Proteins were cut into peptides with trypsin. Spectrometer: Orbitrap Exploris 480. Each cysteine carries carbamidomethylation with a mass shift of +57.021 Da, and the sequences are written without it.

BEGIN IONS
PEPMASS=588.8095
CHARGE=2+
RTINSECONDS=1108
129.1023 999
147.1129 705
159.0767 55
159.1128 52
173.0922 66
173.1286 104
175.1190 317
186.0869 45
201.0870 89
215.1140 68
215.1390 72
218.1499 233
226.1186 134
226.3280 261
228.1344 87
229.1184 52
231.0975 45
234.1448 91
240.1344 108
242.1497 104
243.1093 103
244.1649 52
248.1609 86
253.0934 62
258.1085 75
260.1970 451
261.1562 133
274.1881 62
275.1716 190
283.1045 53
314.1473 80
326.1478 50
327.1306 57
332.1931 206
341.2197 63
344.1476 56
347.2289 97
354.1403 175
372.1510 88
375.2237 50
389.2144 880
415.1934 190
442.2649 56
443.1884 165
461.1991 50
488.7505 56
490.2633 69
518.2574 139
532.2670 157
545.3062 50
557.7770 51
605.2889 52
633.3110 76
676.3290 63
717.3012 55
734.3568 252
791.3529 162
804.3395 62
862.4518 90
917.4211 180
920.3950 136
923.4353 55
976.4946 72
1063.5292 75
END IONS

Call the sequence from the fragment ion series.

The neutral mass is 1175.604 Da for the 2+ precursor at m/z 588.8095.

y ions: C-terminus first, starting mass water plus a proton (19.018):
y1 147.1129: +128.0951 = K
y2 260.1970: +113.0841 = L/I
y3 375.2237: +115.0267 = D
y5 633.3110: +258.0873 = a mass that would fit E + E
y6 734.3568: +101.0458 = T
y7 862.4518: +128.0950 = K
y8 976.4946: +114.0428 = N
y9 1063.5292: +87.0346 = S
MH+ exceeds the last y ion by 113.08, corresponding to L/I

What the steps support is LSNKT<258.0873>DLK; they leave the rest open. L stands for leucine or isoleucine, which have the same mass.

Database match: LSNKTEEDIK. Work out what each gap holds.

Gap 258.0873 -> EE (258.085)
Total: 1175.603 Da calculated, 1175.604 Da from the precursor.

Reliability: 99%
What each peak is: 129.1023 (y1-H2O); 147.1129 (y1); 173.1286 (a2); 260.1970 (y2); 375.2237 (y3); 488.7505 (y8^2); 532.2670 (y9^2); 633.3110 (y5); 734.3568 (y6); 862.4518 (y7); 917.4211 (b8); 976.4946 (y8); 1063.5292 (y9)